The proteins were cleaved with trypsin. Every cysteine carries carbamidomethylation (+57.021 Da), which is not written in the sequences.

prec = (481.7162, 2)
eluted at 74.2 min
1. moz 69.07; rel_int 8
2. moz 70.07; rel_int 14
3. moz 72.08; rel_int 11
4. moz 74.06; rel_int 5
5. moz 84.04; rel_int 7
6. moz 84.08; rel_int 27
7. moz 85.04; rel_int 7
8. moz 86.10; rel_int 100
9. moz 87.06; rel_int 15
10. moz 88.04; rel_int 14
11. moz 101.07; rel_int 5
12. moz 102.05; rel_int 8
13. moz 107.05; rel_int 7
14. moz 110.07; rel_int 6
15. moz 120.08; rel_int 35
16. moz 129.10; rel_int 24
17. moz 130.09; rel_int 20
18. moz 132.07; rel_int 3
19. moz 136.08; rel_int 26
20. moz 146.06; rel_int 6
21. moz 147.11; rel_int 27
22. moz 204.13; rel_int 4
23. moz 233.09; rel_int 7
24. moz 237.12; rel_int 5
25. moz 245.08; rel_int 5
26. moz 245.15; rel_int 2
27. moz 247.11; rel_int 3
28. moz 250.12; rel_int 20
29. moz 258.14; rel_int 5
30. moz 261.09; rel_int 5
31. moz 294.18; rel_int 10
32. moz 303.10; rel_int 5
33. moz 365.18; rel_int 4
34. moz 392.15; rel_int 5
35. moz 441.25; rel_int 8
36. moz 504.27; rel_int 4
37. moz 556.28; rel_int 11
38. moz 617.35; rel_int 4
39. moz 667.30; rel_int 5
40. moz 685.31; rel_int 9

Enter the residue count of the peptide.
7 residues.

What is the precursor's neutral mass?
961.418 Da; that is (m/z − 1.00728) times 2.

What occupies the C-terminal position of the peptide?
The residue is lysine (K).

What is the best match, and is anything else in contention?
NYEDFFK (99%)

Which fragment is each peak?
147.11 y1; 294.18 y2; 441.25 y3; 556.28 y4; 685.31 y5; 129.10 y1-H2O; 130.09 y1-NH3; 667.30 y5-H2O; 261.09 b2-NH3; 87.06 a1; 250.12 a2; 392.15 EDF internal; 84.04 Imm-E-H2O; 84.08 Imm-K-NH3; 88.04 Imm-D; 102.05 Imm-E; 120.08 Imm-F; 136.08 Imm-Y

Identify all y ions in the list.
y1, y2, y3, y4 and y5.

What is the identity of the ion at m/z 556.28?
What appears at m/z 556.28 is y4, namely the last 4 residues (DFFK), charge 1+.

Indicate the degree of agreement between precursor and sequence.
A theoretical m/z of 481.7164 puts the error at -0.3 ppm.